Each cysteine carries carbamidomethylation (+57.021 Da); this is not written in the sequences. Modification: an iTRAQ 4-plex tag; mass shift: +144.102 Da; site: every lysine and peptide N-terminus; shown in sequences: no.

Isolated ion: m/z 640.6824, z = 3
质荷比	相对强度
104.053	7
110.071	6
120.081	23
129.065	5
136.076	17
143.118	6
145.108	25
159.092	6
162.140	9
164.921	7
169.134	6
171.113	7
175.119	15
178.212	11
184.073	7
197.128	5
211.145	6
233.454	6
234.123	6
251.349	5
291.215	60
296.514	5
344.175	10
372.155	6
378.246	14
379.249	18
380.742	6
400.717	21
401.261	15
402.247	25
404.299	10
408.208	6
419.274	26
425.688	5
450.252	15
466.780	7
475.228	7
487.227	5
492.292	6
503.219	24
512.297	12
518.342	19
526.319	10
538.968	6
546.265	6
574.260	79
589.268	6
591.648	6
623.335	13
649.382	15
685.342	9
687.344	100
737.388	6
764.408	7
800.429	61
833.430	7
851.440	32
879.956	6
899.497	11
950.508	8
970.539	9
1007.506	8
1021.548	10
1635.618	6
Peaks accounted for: [(104.053, "immonium M"), (129.065, "internal-GA"), (143.118, "internal-VA-CO"), (145.108, "intact tag"), (171.113, "internal-VA"), (291.215, "y1"), (401.261, "y2-H2O"), (402.247, "y2-NH3"), (419.274, "y2"), (475.228, "a4"), (503.219, "b4"), (518.342, "y3"), (546.265, "a5"), (574.260, "b5"), (649.382, "y4"), (687.344, "b6"), (764.408, "y5"), (800.429, "b7"), (833.430, "y6-H2O"), (851.440, "y6"), (899.497, "b8"), (950.508, "y7"), (970.539, "b9"), (1021.548, "y8")]
What it could be:
- DDGAAILVAVSN(+0.98)MVQK (confidence 0.99)
Theoretical neutral mass: 1919.0277 Da; Mass error: -1.2 ppm; Bonds covered: 12 of 15; Protein match: NADH-ubiquinone oxidoreductase 75 kDa subunit, mitochondrial (Ndufs1, Q91VD9); Protein positions: 484-499; Order taken from the database: D1-A4

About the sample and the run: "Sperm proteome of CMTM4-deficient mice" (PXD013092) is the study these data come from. The sample material stems from Mus musculus. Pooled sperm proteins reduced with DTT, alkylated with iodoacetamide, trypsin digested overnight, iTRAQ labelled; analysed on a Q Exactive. Sample conditions: material: sperm; itraq mix: Cmtm4 knockout and wild type. Proteolytic enzyme: trypsin. The measurements were made on Q Exactive.